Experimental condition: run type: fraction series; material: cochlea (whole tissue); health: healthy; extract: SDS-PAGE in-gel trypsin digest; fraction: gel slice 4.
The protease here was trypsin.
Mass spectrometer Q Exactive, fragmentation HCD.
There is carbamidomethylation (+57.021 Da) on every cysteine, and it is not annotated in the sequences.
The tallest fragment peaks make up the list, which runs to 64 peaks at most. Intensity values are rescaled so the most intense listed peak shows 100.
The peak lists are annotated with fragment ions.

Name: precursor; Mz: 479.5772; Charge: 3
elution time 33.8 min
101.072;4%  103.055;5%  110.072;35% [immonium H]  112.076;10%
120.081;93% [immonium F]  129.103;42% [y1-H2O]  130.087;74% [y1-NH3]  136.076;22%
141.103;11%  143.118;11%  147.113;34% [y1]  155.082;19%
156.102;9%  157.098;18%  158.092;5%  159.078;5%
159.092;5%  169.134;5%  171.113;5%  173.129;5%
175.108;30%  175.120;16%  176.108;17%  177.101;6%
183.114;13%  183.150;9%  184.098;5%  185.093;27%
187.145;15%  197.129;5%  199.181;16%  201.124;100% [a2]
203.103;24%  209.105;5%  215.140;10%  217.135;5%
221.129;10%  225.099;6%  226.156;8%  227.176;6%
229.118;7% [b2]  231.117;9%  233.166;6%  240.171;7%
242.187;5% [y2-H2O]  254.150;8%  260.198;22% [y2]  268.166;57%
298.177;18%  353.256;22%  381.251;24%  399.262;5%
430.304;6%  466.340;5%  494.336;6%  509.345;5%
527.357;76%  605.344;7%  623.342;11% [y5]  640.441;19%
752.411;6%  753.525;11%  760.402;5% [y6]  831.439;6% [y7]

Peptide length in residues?
Number of residues: 12.

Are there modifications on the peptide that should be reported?
None.

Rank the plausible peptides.
DLFTEAHSEFLK
Match probability: 99%
Next best: n/a

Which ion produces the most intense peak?
Ion: a2. m/z: 201.124. Corresponds to the first 2 residues (DL), charge 1+, minus CO.